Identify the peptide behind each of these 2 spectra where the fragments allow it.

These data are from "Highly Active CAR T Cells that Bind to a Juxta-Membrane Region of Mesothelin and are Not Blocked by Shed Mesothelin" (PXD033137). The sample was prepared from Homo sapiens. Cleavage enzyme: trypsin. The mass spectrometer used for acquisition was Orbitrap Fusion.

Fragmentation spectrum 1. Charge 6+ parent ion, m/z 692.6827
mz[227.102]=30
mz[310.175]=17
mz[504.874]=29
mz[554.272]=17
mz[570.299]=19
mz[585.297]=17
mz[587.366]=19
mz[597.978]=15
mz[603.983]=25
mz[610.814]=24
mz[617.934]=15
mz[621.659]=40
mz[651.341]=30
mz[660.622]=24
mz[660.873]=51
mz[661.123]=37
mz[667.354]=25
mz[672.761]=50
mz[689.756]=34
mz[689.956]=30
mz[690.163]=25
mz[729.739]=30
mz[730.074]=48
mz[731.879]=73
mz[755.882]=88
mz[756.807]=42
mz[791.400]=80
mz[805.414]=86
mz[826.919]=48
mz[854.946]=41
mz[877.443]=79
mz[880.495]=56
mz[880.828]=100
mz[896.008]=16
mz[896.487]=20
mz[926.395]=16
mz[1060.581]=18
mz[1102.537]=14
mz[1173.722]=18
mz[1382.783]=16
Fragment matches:
m/z 1060.58: y(9)
m/z 1382.78: y(12) +PPK
m/z 729.74: y(20)+++
m/z 880.50: y(24)+++
m/z 672.76: b(11)++
m/z 756.81: b(13)++ +PA
m/z 504.87: b(13)+++
m/z 926.40: b(16)++ +PEL
m/z 617.93: b(16)+++
m/z 730.07: y(20)+++ 13C
m/z 880.83: y(24)+++ 13C
Rank 1: SC(cam)DKTHTC(cam)PPC(cam)PAPELLGGPSVFLFPPKPKDTLMISR (60%)

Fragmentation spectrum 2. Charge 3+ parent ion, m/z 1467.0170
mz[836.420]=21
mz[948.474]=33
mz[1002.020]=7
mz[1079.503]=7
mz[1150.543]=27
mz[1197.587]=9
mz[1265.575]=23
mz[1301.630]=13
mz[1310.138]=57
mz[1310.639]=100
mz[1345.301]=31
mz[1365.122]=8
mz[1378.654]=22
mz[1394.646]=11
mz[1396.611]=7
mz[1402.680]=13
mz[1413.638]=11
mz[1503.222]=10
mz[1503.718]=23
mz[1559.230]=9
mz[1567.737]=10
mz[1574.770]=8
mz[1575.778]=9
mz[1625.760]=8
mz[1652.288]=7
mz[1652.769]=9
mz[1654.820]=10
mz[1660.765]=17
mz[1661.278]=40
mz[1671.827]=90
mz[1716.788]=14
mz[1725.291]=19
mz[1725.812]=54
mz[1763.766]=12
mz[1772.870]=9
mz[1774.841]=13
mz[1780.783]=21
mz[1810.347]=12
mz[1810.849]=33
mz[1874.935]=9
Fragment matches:
m/z 948.47: y(8)
m/z 1150.54: y(10) +SD
m/z 1378.65: y(12) +LD
m/z 1574.77: y(14) +PV
m/z 1671.83: y(15) +P
m/z 836.42: y(15)++
m/z 1772.87: y(16) +T
m/z 1310.14: y(23)++
m/z 1402.68: y(25)++ +GQ
m/z 1503.22: y(27)++ +SN
m/z 1660.77: y(29)++ +WE
m/z 1725.29: y(30)++ +E
m/z 1774.84: y(31)++ +V
m/z 1810.35: y(32)++ +A
m/z 1079.50: b(10)
m/z 1265.58: b(11) +W
m/z 1394.65: b(12) +E
m/z 1780.78: b(16)
m/z 1567.74: b(28)++
m/z 1654.82: y(15)-NH3
m/z 1301.63: y(23)-NH3++
m/z 1652.29: y(29)-NH3++
m/z 1716.79: y(30)-NH3++
m/z 1763.77: b(16)-NH3
m/z 1559.23: b(28)-NH3++
m/z 1310.64: y(23)++ 13C
m/z 1503.72: y(27)++ 13C
m/z 1575.78: y(14) 13C
m/z 1661.28: y(29)++ 13C
m/z 1810.85: y(32)++ 13C
Rank 1: GFYPSDIAVEWESNGQPENNYKTTPPVLDSDGSFFLYSK (90%)
Modifications: none | Precursor mass error: +0.2 ppm | Backbone bonds with an ion: 15 of 38